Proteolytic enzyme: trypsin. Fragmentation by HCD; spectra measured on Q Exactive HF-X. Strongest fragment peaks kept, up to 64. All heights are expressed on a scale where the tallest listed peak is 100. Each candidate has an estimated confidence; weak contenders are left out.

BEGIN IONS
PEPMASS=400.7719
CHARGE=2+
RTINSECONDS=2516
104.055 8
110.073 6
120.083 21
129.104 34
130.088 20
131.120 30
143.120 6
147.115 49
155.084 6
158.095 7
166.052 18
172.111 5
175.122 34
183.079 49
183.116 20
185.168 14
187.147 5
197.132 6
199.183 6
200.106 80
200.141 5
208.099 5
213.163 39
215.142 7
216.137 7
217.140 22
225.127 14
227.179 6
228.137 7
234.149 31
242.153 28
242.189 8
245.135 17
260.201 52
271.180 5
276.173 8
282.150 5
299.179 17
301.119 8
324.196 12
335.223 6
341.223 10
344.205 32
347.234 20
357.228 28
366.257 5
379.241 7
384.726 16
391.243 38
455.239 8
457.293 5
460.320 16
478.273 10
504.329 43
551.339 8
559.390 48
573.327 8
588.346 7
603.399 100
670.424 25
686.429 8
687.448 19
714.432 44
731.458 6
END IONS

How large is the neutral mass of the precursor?
799.529 Da, from (m/z − 1.00728) × 2.

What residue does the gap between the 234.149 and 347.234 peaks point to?
Subtraction gives 113.085, which matches the residue mass of leucine or isoleucine (L/I) (113.084).

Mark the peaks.
147.115: y(1) +K, 234.149: y(2) +S, 347.234: y(3) +L, 460.320: y(4) +L, 559.390: y(5) +V, 687.448: y(6) +Q, 242.153: b(2) +LQ, 341.223: b(3) +V, 129.104: y(1)-H2O, 130.088: y(1)-NH3, 216.137: y(2)-H2O, 670.424: y(6)-NH3, 335.223: y(6)-H2O^2, 225.127: b(2)-NH3, 324.196: b(3)-NH3

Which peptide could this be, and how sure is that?
LQVLLSK
Match probability: 0.99
Alternatives: none